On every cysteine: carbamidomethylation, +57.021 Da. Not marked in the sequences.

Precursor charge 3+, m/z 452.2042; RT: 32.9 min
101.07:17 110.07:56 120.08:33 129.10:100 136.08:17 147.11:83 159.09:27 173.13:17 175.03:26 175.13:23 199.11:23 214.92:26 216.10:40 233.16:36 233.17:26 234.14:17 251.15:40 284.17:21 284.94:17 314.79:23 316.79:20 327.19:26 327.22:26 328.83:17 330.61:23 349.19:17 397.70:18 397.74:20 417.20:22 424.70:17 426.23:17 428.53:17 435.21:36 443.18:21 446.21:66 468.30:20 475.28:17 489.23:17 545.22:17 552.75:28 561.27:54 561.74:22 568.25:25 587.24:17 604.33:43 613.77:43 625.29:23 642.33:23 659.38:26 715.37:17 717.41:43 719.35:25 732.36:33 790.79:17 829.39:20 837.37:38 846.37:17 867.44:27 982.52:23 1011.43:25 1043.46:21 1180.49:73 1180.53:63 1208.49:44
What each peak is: 110.07: imm H; 129.10: y_1-H2O; 136.08: imm Y; 147.11: y_1; 216.10: b_2; 284.17: y_2; 424.70: y_7++; 446.21: precursor-H2O+++; 468.30: y_4; 561.27: y_9-H2O++; 561.74: y_9-NH3++; 625.29: y_10-H2O++; 1208.49: b_10
Likeliest peptide: SQQYDLNALHK with a calcium ion in place of two protons (+37.947 Da) (unlocalised)
P(correct): 0.90
Other contenders: n/a

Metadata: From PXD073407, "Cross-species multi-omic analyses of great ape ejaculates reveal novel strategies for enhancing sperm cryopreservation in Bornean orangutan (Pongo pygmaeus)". Species listed for the study: Pan troglodytes and Pongo pygmaeus. Sample conditions: material: seminal plasma. Cleaved with trypsin. The peptides were measured on Orbitrap Fusion.